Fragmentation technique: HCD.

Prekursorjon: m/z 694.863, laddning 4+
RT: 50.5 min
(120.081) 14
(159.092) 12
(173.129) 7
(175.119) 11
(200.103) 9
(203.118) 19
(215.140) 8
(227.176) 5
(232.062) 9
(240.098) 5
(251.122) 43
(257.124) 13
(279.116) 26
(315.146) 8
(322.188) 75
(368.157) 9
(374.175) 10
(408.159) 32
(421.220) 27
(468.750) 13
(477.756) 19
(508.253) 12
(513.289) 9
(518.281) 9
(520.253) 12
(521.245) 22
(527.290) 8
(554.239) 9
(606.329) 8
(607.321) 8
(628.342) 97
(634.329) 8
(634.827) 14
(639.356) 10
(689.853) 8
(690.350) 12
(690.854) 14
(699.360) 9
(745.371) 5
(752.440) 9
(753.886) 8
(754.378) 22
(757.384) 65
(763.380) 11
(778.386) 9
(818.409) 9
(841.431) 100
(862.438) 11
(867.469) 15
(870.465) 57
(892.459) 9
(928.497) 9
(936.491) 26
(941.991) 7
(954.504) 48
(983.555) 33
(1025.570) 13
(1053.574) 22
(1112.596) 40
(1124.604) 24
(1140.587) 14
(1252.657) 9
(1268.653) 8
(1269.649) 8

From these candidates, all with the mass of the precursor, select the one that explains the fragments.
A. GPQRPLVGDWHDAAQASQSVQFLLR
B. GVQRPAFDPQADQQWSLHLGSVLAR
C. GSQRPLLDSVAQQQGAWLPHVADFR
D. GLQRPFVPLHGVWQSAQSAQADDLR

C = GSQRPLLDSVAQQQGAWLPHVADFR. A count of matched b and y ions gives 1 for A, 1 for B, 21 for C and 1 for D.

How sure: 99%
Annotation:
mz,ion
120.081,F immonium
159.092,W immonium
175.119,y1
200.103,int(AQ)
227.176,int(LL)
257.124,int(QQ)
315.146,int(GAW)
322.188,y2
421.220,y7++
468.750,b9-H2O++
477.756,b9++
508.253,y4
518.281,b10-H2O++
520.253,int(PHVAD)
527.290,b10++
606.329,y10++
607.321,y5
634.827,y11++
639.356,b6
689.853,y12-H2O++
690.350,precursor-H2O++++
690.854,b13++
752.440,b7
753.886,y13-H2O++
754.378,y13-NH3++
818.409,y14-NH3++
841.431,y7
862.438,y15++
867.469,b8
936.491,b9-H2O
954.504,b9
1025.570,a10
1053.574,b10
1124.604,b11
1140.587,y9
1252.657,b12
1268.653,y11
1269.649,y11 isotope